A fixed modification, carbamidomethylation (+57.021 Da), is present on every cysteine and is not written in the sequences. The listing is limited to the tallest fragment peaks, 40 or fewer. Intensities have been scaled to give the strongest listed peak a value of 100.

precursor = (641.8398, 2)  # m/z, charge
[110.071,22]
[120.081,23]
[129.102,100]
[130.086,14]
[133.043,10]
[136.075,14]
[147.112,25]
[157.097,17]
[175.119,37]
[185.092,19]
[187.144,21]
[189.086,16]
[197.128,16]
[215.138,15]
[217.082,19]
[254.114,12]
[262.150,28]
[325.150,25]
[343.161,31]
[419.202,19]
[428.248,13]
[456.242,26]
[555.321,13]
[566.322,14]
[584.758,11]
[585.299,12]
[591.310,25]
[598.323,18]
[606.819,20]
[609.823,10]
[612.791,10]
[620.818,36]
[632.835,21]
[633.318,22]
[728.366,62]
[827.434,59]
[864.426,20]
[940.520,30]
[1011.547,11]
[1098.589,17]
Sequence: SPSAIVHTVESR
Certainty: 99%
Next best: none
Chemical formula: C54H91N17O19 | Monoisotopic mass: 1281.6677 Da | Share of listed intensity explained: 54% | Backbone bonds with an ion: 9 of 11 | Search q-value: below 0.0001 | Precursor neutral mass: 1281.665 Da | Residues whose order the peaks leave open: T8-E10
Peak identities:
[110.071,22] imm(H)
[120.081,23] n/a
[129.102,100] n/a
[130.086,14] n/a
[133.043,10] n/a
[136.075,14] n/a
[147.112,25] n/a
[157.097,17] a2
[175.119,37] y1
[185.092,19] b2
[187.144,21] n/a
[189.086,16] ES-CO internal
[197.128,16] n/a
[215.138,15] n/a
[217.082,19] ES internal
[254.114,12] b3-H2O
[262.150,28] y2
[325.150,25] b4-H2O
[343.161,31] b4
[419.202,19] n/a
[428.248,13] a5
[456.242,26] b5
[555.321,13] n/a
[566.322,14] n/a
[584.758,11] n/a
[585.299,12] n/a
[591.310,25] y5
[598.323,18] y11^2
[606.819,20] n/a
[609.823,10] n/a
[612.791,10] n/a
[620.818,36] n/a
[632.835,21] p-H2O^2
[633.318,22] n/a
[728.366,62] y6
[827.434,59] y7
[864.426,20] n/a
[940.520,30] y8
[1011.547,11] y9
[1098.589,17] y10

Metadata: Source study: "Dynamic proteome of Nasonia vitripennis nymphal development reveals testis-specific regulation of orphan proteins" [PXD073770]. Sample source (organism): Nasonia vitripennis. Cleaved with trypsin. Acquisition was done on Q Exactive HF.